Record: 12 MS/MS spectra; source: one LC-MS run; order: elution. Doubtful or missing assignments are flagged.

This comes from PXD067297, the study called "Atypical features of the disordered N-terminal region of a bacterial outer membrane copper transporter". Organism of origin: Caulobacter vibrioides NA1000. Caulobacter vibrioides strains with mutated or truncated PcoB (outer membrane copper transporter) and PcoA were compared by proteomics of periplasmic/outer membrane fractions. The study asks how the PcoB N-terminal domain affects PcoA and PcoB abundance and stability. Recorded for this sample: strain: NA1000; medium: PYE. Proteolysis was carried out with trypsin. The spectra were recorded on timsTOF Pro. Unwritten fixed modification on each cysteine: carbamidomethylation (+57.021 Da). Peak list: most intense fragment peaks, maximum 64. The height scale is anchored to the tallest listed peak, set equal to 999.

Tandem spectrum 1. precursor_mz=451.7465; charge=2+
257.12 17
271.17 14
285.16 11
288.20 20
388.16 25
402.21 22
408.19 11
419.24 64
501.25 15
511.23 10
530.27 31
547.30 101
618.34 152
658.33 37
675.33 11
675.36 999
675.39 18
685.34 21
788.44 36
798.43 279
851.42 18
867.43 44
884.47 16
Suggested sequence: NLGAQMIR [0.99]
Backbone bonds with an ion: 6 of 7; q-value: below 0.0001
Fragment assignments: GAQ internal = 257.12 | y2-NH3 = 271.17 | b3 = 285.16 | y2 = 288.20 | GAQM internal = 388.16 | y3-NH3 = 402.21 | y3 = 419.24 | y4-NH3 = 530.27 | y4 = 547.30 | y5 = 618.34 | y6-NH3 = 658.33 | y6 = 675.36 | y7 = 788.44

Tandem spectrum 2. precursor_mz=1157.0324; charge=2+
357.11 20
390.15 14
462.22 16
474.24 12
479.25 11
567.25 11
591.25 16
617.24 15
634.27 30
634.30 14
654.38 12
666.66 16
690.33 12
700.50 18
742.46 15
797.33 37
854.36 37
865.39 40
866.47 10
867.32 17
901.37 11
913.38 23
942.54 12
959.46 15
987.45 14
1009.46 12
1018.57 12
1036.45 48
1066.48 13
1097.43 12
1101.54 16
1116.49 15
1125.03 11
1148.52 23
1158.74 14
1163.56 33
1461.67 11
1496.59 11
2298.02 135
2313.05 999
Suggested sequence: LM(ox)NVCYGPLVNGNPNSPYCK [0.90]
Backbone bonds with an ion: 8 of 19; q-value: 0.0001
Fragment assignments: b4 = 474.24 | y4 = 567.25 | b5-NH3 = 617.24 | b5 = 634.27 | b6 = 797.33 | b7 = 854.36 | y7 = 865.39 | y9 = 1036.45 | parent-CH4SO++ = 1125.03 | parent-NH3++ = 1148.52 | b10 = 1163.56 | parent = 2313.05

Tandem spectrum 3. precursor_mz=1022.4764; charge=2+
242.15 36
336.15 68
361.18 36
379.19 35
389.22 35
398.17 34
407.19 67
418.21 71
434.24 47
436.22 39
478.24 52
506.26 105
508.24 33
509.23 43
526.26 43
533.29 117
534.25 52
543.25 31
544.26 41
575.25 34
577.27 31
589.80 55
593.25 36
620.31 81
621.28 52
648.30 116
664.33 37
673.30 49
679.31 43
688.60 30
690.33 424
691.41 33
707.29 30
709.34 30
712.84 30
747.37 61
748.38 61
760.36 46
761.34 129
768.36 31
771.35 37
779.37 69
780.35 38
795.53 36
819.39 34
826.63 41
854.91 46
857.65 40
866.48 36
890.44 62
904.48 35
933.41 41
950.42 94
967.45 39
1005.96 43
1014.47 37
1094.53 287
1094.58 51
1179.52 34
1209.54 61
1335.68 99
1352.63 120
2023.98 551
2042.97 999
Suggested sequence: TYAAVN(deam)ASGNPSYVDGFGPR [0.90]; TYAAVNASGN(deam)PSYVDGFGPR [0.05]
Localization is not certain.
Backbone bonds with an ion: 11 of 19
Fragment assignments, assuming the first: b3 = 336.15 | b4 = 407.19 | b5 = 506.26 | y5 = 533.29 | b6 = 621.28 | y6 = 648.30 | y7 = 747.37 | b8-H2O = 761.34 | b8 = 779.37 | y16++ = 819.39 | y17++ = 854.91 | y18++ = 890.44 | b10-NH3 = 933.41 | b10 = 950.42 | y10 = 1094.53 | y13 = 1352.63

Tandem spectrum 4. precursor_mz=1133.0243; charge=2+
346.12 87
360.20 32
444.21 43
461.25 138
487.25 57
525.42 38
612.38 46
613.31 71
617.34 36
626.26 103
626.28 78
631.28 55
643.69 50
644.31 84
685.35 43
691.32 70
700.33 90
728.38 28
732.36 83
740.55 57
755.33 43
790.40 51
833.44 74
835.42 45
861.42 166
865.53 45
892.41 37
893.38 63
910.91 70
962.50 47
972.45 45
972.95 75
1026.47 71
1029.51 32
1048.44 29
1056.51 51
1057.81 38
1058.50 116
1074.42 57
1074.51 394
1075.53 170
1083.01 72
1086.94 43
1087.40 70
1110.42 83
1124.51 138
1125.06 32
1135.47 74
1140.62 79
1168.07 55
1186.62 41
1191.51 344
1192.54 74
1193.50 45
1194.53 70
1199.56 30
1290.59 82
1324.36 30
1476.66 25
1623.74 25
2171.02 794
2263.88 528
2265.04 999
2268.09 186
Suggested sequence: DVGATAQFAGGVPAMCDGVTQGR [0.90]
Backbone bonds with an ion: 10 of 22; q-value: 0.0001
Fragment assignments: y3 = 360.20 | b5 = 444.21 | y4 = 461.25 | y6 = 617.34 | b7-NH3 = 626.28 | y7 = 732.36 | b9 = 861.42 | y8 = 892.41 | b12-H2O = 1056.51 | b12 = 1074.51 | y22++ = 1075.53 | parent-NH3++ = 1124.51 | y11 = 1191.51 | y12 = 1290.59 | parent = 2265.04

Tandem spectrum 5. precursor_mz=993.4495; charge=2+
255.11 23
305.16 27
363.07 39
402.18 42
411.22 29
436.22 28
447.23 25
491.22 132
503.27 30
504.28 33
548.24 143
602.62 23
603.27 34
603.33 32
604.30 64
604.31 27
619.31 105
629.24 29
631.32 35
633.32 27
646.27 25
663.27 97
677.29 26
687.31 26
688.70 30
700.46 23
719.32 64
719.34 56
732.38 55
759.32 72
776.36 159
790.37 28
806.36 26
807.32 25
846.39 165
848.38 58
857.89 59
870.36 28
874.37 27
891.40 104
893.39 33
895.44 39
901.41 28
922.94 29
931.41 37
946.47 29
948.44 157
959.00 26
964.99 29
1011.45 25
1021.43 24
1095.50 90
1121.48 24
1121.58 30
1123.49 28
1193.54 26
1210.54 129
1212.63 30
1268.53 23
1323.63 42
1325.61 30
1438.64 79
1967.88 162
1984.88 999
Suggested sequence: NASFQDIDFTGADISNN(deam)R [0.60]; NASFQDIDFTGADISN(deam)NR [0.35]
Localization is not certain.
Fragment assignments, assuming the first: b3-H2O = 255.11 | b4-H2O = 402.18 | y4 = 491.22 | b5 = 548.24 | y5 = 604.31 | b6 = 663.27 | y6 = 719.34 | b7-NH3 = 759.32 | b7 = 776.36 | y7 = 790.37 | y15-H2O++ = 848.38 | b8-NH3 = 874.37 | y9-NH3 = 931.41 | y9 = 948.44 | b9-NH3 = 1021.43 | y10 = 1095.50 | b10-H2O = 1121.48 | y11 = 1210.54 | y12 = 1323.63 | y13 = 1438.64

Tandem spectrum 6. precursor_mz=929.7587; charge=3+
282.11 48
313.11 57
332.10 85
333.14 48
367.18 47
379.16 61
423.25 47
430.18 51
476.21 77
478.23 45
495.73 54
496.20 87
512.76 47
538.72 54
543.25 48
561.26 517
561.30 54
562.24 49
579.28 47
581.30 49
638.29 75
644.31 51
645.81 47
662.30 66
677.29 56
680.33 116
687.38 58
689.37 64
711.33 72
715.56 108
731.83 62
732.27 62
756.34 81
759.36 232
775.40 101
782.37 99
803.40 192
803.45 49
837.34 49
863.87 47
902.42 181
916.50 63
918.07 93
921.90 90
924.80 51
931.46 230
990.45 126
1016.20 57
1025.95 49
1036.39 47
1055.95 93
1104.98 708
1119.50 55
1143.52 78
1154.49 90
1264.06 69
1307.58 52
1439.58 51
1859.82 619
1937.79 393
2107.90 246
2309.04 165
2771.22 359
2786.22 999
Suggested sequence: YTNTVTGLTYATDVM(ox)GASGSPDVSADR + a sodium ion in place of a proton (+21.982 Da) (site open) [0.40]
Fragment assignments: b3 = 379.16 | y10++ = 495.73 | b5-H2O = 561.26 | b5-NH3 = 562.24 | b5 = 579.28 | y6-H2O = 644.31 | y6 = 662.30 | b6 = 680.33 | y7 = 759.36 | y17++ = 837.34 | y10 = 990.45 | y20++ = 1025.95 | y22++ = 1104.98 | y23++ = 1154.49 | y19 = 1937.79 | y21 = 2107.90

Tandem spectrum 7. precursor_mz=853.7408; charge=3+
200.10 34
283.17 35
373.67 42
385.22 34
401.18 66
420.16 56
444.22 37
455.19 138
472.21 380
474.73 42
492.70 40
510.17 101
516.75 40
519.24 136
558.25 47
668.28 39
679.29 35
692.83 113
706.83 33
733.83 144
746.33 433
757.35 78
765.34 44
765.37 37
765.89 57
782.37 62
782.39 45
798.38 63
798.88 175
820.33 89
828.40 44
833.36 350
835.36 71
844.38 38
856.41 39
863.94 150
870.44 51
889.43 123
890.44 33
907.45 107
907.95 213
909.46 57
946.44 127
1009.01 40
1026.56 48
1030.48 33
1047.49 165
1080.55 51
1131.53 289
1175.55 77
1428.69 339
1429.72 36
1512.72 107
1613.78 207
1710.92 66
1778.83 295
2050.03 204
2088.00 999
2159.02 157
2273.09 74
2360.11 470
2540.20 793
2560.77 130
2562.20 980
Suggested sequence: no reliable match

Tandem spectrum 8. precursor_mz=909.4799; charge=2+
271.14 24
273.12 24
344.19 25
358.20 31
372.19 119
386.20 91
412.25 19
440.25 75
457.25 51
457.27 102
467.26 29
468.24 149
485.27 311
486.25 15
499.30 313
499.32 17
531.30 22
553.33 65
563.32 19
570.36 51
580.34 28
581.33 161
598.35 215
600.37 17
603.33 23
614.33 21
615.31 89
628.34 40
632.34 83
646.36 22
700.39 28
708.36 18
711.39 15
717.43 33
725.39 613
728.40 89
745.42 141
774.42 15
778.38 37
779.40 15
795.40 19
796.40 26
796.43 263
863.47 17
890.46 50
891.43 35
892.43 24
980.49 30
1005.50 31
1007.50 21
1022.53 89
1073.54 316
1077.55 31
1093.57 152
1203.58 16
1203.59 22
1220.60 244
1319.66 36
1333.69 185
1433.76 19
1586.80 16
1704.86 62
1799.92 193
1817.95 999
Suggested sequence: ITGNVLFYNAPEPLNR [0.99]
Backbone bonds with an ion: 9 of 15; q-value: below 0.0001
Fragment assignments: GNV internal = 271.14 | TGN internal = 273.12 | a4 = 358.20 | TGNV internal = 372.19 | b4 = 386.20 | a5 = 457.27 | b5-H2O = 467.26 | b5-NH3 = 468.24 | b5 = 485.27 | y4 = 499.30 | a6 = 570.36 | b6-H2O = 580.34 | b6-NH3 = 581.33 | b6 = 598.35 | y5 = 628.34 | y6-NH3 = 708.36 | a7 = 717.43 | y6 = 725.39 | b7-NH3 = 728.40 | b7 = 745.42 | y7-NH3 = 779.40 | y7 = 796.43 | b8-H2O = 890.46 | b9-NH3 = 1005.50 | b9 = 1022.53 | y9 = 1073.54 | b10 = 1093.57 | y10-NH3 = 1203.58 | y10 = 1220.60 | b12 = 1319.66 | y11 = 1333.69 | y14-NH3 = 1586.80 | y15 = 1704.86 | parent = 1817.95

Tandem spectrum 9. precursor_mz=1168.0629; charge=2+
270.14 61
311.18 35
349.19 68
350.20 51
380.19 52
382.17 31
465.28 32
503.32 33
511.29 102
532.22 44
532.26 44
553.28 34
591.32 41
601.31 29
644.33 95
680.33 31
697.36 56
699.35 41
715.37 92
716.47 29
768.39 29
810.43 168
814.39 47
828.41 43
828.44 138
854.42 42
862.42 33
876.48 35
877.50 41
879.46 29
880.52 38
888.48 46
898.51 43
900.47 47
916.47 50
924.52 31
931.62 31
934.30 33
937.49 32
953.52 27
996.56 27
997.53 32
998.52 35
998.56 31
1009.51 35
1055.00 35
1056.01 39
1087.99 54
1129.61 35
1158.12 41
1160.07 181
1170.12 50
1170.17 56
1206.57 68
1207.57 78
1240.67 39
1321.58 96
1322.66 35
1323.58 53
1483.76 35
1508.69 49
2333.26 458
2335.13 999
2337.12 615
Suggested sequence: NLTSIDALSVDPATNSCLNMAK [0.80]
Fragment assignments: y3 = 349.19 | b5-H2O = 511.29 | b6 = 644.33 | b7-H2O = 697.36 | b7 = 715.37 | b8-H2O = 810.43 | b8 = 828.44 | b10-NH3 = 997.53 | b10-NH3 isotope = 998.52 | y11 = 1206.57 | y11 isotope = 1207.57 | y12 = 1321.58 | parent = 2335.13

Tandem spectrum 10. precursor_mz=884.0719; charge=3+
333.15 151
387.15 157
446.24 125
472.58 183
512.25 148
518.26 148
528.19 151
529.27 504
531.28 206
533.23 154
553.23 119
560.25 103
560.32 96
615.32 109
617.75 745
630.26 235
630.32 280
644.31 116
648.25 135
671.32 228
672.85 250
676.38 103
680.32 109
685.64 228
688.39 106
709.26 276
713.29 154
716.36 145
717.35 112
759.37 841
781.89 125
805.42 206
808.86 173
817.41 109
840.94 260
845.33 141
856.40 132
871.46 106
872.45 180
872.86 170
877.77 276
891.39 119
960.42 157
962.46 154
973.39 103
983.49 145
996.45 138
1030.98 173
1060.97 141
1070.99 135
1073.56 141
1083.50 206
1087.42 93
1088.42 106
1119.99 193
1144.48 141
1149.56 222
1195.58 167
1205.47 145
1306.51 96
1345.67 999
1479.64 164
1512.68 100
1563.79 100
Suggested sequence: YDDTVDTYNFAPVNYIQ(deam)TPQER [0.90]
Backbone bonds with an ion: 10 of 21; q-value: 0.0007
Fragment assignments: y4-NH3 = 512.25 | y8++ = 518.26 | y4 = 529.27 | y5 = 630.32 | b6 = 709.26 | PVNYIQ(deam) internal = 716.36 | y6 = 759.37 | y7 = 872.45 | y16-H2O++ = 962.46 | b8 = 973.39 | b9 = 1087.42 | b9 isotope = 1088.42 | y9 = 1149.56 | y11 = 1345.67 | y13 = 1563.79

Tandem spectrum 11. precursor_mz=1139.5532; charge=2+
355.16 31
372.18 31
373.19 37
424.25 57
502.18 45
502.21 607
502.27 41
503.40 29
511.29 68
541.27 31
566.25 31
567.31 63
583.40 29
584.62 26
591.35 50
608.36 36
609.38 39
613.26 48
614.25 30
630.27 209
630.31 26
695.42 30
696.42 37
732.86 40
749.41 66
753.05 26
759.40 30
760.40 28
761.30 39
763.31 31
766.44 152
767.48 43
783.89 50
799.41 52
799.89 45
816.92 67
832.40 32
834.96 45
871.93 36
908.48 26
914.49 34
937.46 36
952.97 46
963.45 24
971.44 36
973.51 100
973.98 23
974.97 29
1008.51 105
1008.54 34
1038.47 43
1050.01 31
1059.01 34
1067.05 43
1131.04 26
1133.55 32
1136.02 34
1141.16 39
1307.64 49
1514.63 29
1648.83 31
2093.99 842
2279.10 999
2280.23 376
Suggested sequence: AIPLNVSAPFHCPLMQPAADE [0.90]
Backbone bonds with an ion: 10 of 20; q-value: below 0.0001
Fragment assignments: PAAD internal = 355.16 | NVSA internal = 372.18 | LMQ internal = 373.19 | PLNV internal = 424.25 | y5 = 502.21 | PLNVS internal = 511.29 | b6-NH3 = 591.35 | b6 = 608.36 | y6 = 630.27 | b7 = 695.42 | b8-NH3 = 749.41 | b14++ = 759.40 | y7 = 761.30 | b8 = 766.44 | b17++ = 937.46 | y9 = 971.44 | b19++ = 1008.51 | y19-H2O++ = 1038.47 | parent-NH3++ = 1131.04 | b12 = 1307.64 | b15 = 1648.83 | y19 = 2093.99

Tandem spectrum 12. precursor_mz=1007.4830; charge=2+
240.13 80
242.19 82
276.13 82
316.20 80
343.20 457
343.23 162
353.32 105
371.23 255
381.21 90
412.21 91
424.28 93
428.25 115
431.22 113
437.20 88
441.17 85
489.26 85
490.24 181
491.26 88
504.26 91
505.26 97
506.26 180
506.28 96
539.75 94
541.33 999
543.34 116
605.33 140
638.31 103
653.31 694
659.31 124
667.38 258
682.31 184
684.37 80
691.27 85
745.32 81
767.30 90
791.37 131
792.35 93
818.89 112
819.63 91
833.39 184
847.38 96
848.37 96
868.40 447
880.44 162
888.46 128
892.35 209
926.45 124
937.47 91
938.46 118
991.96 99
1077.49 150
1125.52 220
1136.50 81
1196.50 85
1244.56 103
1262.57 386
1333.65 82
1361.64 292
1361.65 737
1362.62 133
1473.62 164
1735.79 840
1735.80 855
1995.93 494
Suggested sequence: VSAIGLGCMGMGQVYGTALE [0.90]
Backbone bonds with an ion: 8 of 19; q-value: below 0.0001
Fragment assignments: GTAL internal = 343.20 | b4 = 371.23 | b5 = 428.25 | b6 = 541.33 | y6 = 653.31 | y8 = 880.44 | y9 = 937.47 | b11 = 1077.49 | y11 = 1125.52 | b13-H2O = 1244.56 | b13 = 1262.57 | a14 = 1333.65 | b14 = 1361.64 | y14 = 1473.62 | b18-H2O = 1735.79